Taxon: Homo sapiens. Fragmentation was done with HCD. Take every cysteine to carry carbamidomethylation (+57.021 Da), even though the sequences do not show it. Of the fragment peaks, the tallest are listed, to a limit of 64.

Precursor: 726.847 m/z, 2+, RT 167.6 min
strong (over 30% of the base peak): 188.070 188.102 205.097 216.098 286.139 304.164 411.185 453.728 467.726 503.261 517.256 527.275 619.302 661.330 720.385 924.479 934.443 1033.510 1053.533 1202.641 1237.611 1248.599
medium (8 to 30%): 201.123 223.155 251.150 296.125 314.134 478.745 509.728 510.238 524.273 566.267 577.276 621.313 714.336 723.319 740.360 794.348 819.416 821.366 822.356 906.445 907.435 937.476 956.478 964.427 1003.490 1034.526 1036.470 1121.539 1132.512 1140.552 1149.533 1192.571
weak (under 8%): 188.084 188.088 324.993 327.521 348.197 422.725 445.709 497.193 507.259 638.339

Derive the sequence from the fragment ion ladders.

Neutral precursor mass: 1451.679 Da, from m/z 726.847 at charge 2+.

Start at 19.018 (water plus a proton) and follow the y series from the C-terminus:
y1 205.097: +186.079 = W
y2 304.164: +99.067 = V
y4 577.276: +273.112 = a gap, perhaps C(+57.02) + L/I, or S + W
y5 714.336: +137.060 = H
y7 924.479: +210.143 = a gap, perhaps L/I + P
y8 1053.533: +129.054 = E
y9 1140.552: +87.019 = S
y10 1237.611: +97.059 = P
From the end of the y ladder to the whole peptide (MH+): 215.08 = a gap, perhaps N + T, or Q + S

b ions read from the N-terminal end; the starting point is a proton (1.007):
b2 216.098: +215.091 = a gap, perhaps N + T, or Q + S
b 1036.470: +820.372 = an unresolved gap
(MH+ - H2O) less the final b ion: 398.21 = an unresolved gap

From b 1036.470, y 577.276 and the neutral mass: 160.05 = C(+57.02)
From b 1036.470, y 304.164 and the neutral mass: 113.06 = L/I

These singly charged ions give only part of the sequence: {215.091}PSE{210.143}HCLVW. Read L as L or I.

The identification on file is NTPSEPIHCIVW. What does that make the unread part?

NT accounts for the 215.091 gap (calc. 215.091).
PI accounts for the 210.143 gap (calc. 210.137).
Calculated mass 1451.687 Da; observed 1451.679 Da.

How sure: near certain, 99%
Annotation:
y10 1237.61
a2 188.10
internal TPS 286.14
y8 1053.53
internal PSEP 411.19
y1 205.10
y2 304.16
b2 216.10
b11 1248.60
internal PIHCIV 720.39
y10^2+ 619.30
y7 924.48
internal PSEPIH 661.33
b3-NH3 296.13
b10-H2O^2+ 566.27
b10 1149.53
internal PSE 314.13
b9-H2O^2+ 509.73
y5 714.34
internal PIHCI 621.31
y9 1140.55
internal PSEPI 524.27
b10-NH3 1132.51
a10 1121.54
y4 577.28
b9 1036.47